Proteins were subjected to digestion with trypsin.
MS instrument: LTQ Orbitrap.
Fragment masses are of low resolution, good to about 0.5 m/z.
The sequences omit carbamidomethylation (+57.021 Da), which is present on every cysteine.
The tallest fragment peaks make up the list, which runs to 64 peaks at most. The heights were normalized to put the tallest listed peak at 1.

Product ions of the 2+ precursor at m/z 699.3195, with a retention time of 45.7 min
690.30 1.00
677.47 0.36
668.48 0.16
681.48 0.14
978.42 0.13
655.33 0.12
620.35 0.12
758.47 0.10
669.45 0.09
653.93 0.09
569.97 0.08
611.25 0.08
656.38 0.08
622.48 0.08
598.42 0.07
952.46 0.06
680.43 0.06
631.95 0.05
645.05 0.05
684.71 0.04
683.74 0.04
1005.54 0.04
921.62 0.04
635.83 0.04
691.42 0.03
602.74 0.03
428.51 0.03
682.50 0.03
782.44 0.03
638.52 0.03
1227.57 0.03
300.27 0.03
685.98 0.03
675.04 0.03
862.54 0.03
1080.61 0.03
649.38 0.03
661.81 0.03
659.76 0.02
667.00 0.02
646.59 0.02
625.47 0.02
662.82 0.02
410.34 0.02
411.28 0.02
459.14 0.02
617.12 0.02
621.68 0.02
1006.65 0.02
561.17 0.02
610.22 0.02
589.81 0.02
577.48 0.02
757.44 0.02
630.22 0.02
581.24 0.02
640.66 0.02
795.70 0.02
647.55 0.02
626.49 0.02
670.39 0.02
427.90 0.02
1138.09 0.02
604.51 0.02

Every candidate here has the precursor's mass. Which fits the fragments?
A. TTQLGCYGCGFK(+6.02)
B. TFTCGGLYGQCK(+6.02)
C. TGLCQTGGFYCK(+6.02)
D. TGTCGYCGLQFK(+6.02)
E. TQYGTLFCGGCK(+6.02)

It's D: TGTCGYCGLQFK(+6.02). In terms of matched b and y ions, the counts are 2 for A, 0 for B, 2 for C, 10 for D and 1 for E.

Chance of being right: 99%
Annotated peaks:
- 300.27: y2+
- 410.34: y3-H2O+
- 459.14: b5-H2O+
- 569.97: y9++
- 598.42: y5+
- 611.25: y10-H2O++
- 620.35: y10++
- 690.30: precursor-H2O++
- 758.47: y6+
- 782.44: b7-H2O+
- 921.62: y7+
- 952.46: b9-H2O+
- 978.42: y8+
- 1080.61: b10-H2O+
- 1227.57: b11-H2O+